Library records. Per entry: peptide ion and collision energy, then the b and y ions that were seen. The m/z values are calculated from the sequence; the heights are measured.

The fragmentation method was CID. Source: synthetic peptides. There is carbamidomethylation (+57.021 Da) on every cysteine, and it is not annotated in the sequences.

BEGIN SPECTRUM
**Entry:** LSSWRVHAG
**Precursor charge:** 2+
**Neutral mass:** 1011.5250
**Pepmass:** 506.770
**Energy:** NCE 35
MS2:
[147.076, 1] (y2)
[192.106, 1] (y4(2+))
[201.123, 4] (b2)
[270.156, 4] (y5(2+))
[284.135, 7] (y3)
[288.155, 1] (b3)
[315.672, 1] (b5(2+))
[363.196, 5] (y6(2+))
[365.206, 1] (b6(2+))
[383.204, 4] (y4)
[406.712, 32] (y7(2+))
[433.735, 100] (b7(2+))
[450.228, 39] (y8(2+))
[469.254, 64] (b8(2+))
[474.235, 4] (b4)
[539.305, 8] (y5)
[630.336, 8] (b5)
[725.384, 15] (y6)
[729.404, 11] (b6)
[812.416, 23] (y7)
[866.463, 11] (b7)
[899.448, 7] (y8)
END SPECTRUM

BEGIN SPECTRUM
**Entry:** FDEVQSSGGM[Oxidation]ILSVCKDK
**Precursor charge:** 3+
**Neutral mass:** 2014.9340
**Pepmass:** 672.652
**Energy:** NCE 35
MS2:
[262.140, 1] (y2)
[263.103, 16] (b2)
[325.171, 1] (y5(2+))
[368.687, 1] (y6(2+))
[390.235, 1] (y3)
[392.145, 19] (b3)
[425.229, 1] (y7(2+))
[481.771, 1] (y8(2+))
[491.214, 18] (b4)
[550.265, 2] (y4)
[555.288, 1] (y9(2+))
[583.799, 4] (y10(2+))
[612.310, 16] (y11(2+))
[619.272, 9] (b5)
[649.334, 1] (y5)
[655.826, 22] (y12(2+))
[699.342, 57] (y13(2+))
[706.304, 2] (b6)
[736.366, 2] (y6)
[763.371, 100] (y14(2+))
[793.336, 1] (b7)
[812.905, 42] (y15(2+))
[849.450, 2] (y7)
[850.358, 2] (b8)
[877.427, 57] (y16(2+))
[877.908, 57] (b16(2+))
[934.940, 14] (y17(2+))
[935.422, 14] (b17(2+))
[962.534, 1] (y8)
[1054.415, 1] (b10)
[1109.569, 1] (y9)
[1166.591, 1] (y10)
[1167.499, 1] (b11)
[1223.612, 1] (y11)
[1280.583, 1] (b12)
[1397.676, 1] (y13)
[1466.683, 1] (b14)
END SPECTRUM

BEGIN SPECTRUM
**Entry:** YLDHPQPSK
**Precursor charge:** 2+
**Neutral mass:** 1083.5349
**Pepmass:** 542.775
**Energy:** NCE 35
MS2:
[230.132, 2] (y4(2+))
[234.145, 9] (y2)
[265.124, 1] (b4(2+))
[277.155, 18] (b2)
[331.198, 84] (y3)
[347.188, 15] (y6(2+))
[377.680, 2] (b6(2+))
[392.182, 36] (b3)
[404.701, 43] (y7(2+))
[426.206, 8] (b7(2+))
[459.256, 7] (y4)
[461.243, 38] (y8(2+))
[469.722, 9] (b8(2+))
[529.241, 78] (b4)
[556.309, 100] (y5)
[626.293, 4] (b5)
[693.368, 57] (y6)
[754.352, 68] (b6)
[808.395, 79] (y7)
[851.405, 5] (b7)
[921.479, 10] (y8)
[938.437, 28] (b8)
END SPECTRUM

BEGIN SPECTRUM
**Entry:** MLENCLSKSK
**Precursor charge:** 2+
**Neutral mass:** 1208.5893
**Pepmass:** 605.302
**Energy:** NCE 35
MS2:
[234.145, 22] (y2)
[245.132, 31] (b2)
[281.682, 1] (y5(2+))
[362.240, 12] (y3)
[374.174, 14] (b3)
[418.718, 12] (y7(2+))
[449.272, 37] (y4)
[483.240, 47] (y8(2+))
[488.217, 7] (b4)
[532.249, 11] (b9(2+))
[539.782, 36] (y9(2+))
[562.356, 29] (y5)
[648.248, 8] (b5)
[722.387, 30] (y6)
[761.332, 9] (b6)
[836.429, 86] (y7)
[848.364, 6] (b7)
[965.472, 100] (y8)
[976.459, 15] (b8)
[1063.491, 21] (b9)
[1078.556, 14] (y9)
END SPECTRUM

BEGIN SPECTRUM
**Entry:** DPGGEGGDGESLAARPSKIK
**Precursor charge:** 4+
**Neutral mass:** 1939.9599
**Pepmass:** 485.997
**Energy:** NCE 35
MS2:
[147.113, 1] (y1)
[159.113, 1] (y4(3+))
[191.464, 1] (y5(3+))
[213.087, 2] (b2)
[238.166, 1] (y4(2+))
[243.497, 1] (y6(3+))
[260.197, 1] (y2)
[267.176, 1] (y7(3+))
[270.108, 2] (b3)
[286.692, 1] (y5(2+))
[290.855, 1] (y8(3+))
[327.130, 4] (b4)
[328.550, 11] (y9(3+))
[357.561, 30] (y10(3+))
[364.742, 1] (y6(2+))
[388.292, 2] (y3)
[400.261, 28] (y7(2+))
[400.575, 28] (y11(3+))
[435.780, 73] (y8(2+))
[456.173, 15] (b5)
[457.925, 11] (y13(3+))
[475.324, 2] (y4)
[492.322, 14] (y9(2+))
[495.939, 3] (y15(3+))
[513.194, 7] (b6)
[535.838, 100] (y10(2+))
[561.264, 1] (b18(3+))
[570.215, 7] (b7)
[572.377, 8] (y5)
[576.967, 2] (y18(3+))
[598.959, 2] (b19(3+))
[600.359, 9] (y11(2+))
[609.318, 1] (y19(3+))
[628.870, 10] (y12(2+))
[685.242, 16] (b8)
[685.303, 16] (b15(2+))
[686.383, 7] (y13(2+))
[714.894, 1] (y14(2+))
[728.478, 1] (y6)
[733.829, 1] (b16(2+))
[742.264, 7] (b9)
[743.405, 4] (y15(2+))
[777.345, 1] (b17(2+))
[799.515, 1] (y7)
[836.437, 1] (y17(2+))
[841.392, 1] (b18(2+))
[870.552, 1] (y8)
[871.306, 10] (b10)
[958.338, 5] (b11)
[1071.422, 1] (b12)
[1142.460, 1] (b13)
END SPECTRUM

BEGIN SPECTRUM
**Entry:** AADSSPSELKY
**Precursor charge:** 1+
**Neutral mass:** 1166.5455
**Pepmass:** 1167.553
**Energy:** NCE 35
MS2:
[345.140, 1] (b4)
[423.260, 7] (y3)
[432.173, 4] (b5)
[529.225, 1] (b6)
[552.303, 5] (y4)
[616.257, 1] (b7)
[639.335, 3] (y5)
[736.388, 98] (y6)
[745.300, 20] (b8)
[823.420, 24] (y7)
[858.384, 43] (b9)
[910.452, 100] (y8)
[986.479, 18] (b10)
[1025.479, 25] (y9)
[1096.516, 3] (y10)
END SPECTRUM

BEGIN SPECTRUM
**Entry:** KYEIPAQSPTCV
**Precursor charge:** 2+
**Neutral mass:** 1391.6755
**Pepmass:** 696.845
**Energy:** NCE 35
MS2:
[278.117, 2] (y2)
[292.166, 1] (b2)
[379.165, 1] (y3)
[421.208, 3] (b3)
[459.240, 1] (b8(2+))
[476.217, 13] (y4)
[507.766, 1] (b9(2+))
[534.292, 75] (b4)
[558.290, 1] (b10(2+))
[563.249, 19] (y5)
[631.345, 3] (b5)
[638.306, 15] (b11(2+))
[702.382, 1] (b6)
[762.345, 2] (y7)
[830.441, 23] (b7)
[859.398, 100] (y8)
[917.473, 15] (b8)
[972.482, 4] (y9)
[1014.525, 1] (b9)
[1101.525, 1] (y10)
[1115.573, 3] (b10)
[1264.588, 1] (y11)
[1275.604, 1] (b11)
END SPECTRUM

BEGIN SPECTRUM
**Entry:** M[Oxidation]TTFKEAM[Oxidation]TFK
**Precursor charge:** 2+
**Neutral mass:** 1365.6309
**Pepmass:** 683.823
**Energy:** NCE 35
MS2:
[249.090, 32] (b2)
[294.181, 28] (y2)
[307.154, 10] (y5(2+))
[313.154, 8] (b5(2+))
[350.138, 18] (b3)
[371.676, 10] (y6(2+))
[395.229, 25] (y3)
[413.194, 11] (b7(2+))
[497.206, 39] (b4)
[509.257, 20] (y8(2+))
[537.236, 56] (b9(2+))
[542.264, 32] (y4)
[559.781, 45] (y9(2+))
[610.305, 100] (y10(2+))
[610.770, 100] (b10(2+))
[613.301, 69] (y5)
[742.344, 90] (y6)
[754.344, 42] (b6)
[825.381, 23] (b7)
[870.439, 74] (y7)
[972.417, 16] (b8)
[1017.507, 46] (y8)
[1073.464, 18] (b9)
[1118.555, 32] (y9)
[1219.603, 24] (y10)
[1220.533, 42] (b10)
END SPECTRUM

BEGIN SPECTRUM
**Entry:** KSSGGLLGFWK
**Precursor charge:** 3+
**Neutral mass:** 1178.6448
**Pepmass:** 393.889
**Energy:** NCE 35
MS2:
[147.113, 2] (y1)
[167.100, 1] (y2(2+))
[209.108, 1] (b5(2+))
[216.134, 2] (b2)
[240.634, 2] (y3(2+))
[265.650, 5] (b6(2+))
[269.145, 17] (y4(2+))
[303.166, 1] (b3)
[322.192, 81] (b7(2+))
[325.687, 49] (y5(2+))
[333.192, 4] (y2)
[350.703, 18] (b8(2+))
[360.188, 1] (b4)
[382.229, 6] (y6(2+))
[410.739, 2] (y7(2+))
[417.209, 8] (b5)
[424.237, 2] (b9(2+))
[439.250, 1] (y8(2+))
[480.261, 12] (y3)
[517.277, 3] (b10(2+))
[526.282, 2] (y10(2+))
[530.293, 71] (b6)
[537.282, 100] (y4)
[643.377, 9] (b7)
[650.366, 10] (y5)
[700.399, 1] (b8)
[763.450, 1] (y6)
[820.472, 1] (y7)
[847.467, 1] (b9)
END SPECTRUM

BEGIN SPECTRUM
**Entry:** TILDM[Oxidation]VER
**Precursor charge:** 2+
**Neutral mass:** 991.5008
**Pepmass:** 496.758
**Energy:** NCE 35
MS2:
[175.119, 2] (y1)
[215.139, 24] (b2)
[304.162, 3] (y2)
[328.223, 5] (b3)
[333.150, 1] (y5(2+))
[389.692, 24] (y6(2+))
[403.230, 5] (y3)
[443.250, 2] (b4)
[446.234, 2] (y7(2+))
[550.265, 4] (y4)
[590.285, 1] (b5)
[665.292, 20] (y5)
[689.354, 2] (b6)
[778.376, 100] (y6)
[818.396, 3] (b7)
[891.460, 1] (y7)
END SPECTRUM

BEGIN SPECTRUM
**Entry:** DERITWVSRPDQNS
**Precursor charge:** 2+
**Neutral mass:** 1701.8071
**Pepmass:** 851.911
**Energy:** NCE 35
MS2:
[245.077, 1] (b2)
[348.151, 1] (y3)
[401.178, 1] (b3)
[402.186, 1] (y7(2+))
[463.178, 1] (y4)
[494.248, 1] (b8(2+))
[514.262, 1] (b4)
[560.231, 3] (y5)
[572.299, 2] (b9(2+))
[595.283, 1] (y10(2+))
[615.310, 1] (b5)
[620.825, 18] (b10(2+))
[678.339, 33] (b11(2+))
[716.332, 1] (y6)
[729.876, 13] (y12(2+))
[742.368, 4] (b12(2+))
[794.397, 100] (y13(2+))
[799.390, 6] (b13(2+))
[801.389, 1] (b6)
[803.364, 3] (y7)
[900.457, 2] (b7)
[902.433, 2] (y8)
[987.489, 1] (b8)
[1088.512, 2] (y9)
[1143.591, 1] (b9)
[1189.560, 3] (y10)
[1240.643, 1] (b10)
[1302.644, 2] (y11)
[1355.670, 1] (b11)
[1458.745, 1] (y12)
[1483.729, 1] (b12)
END SPECTRUM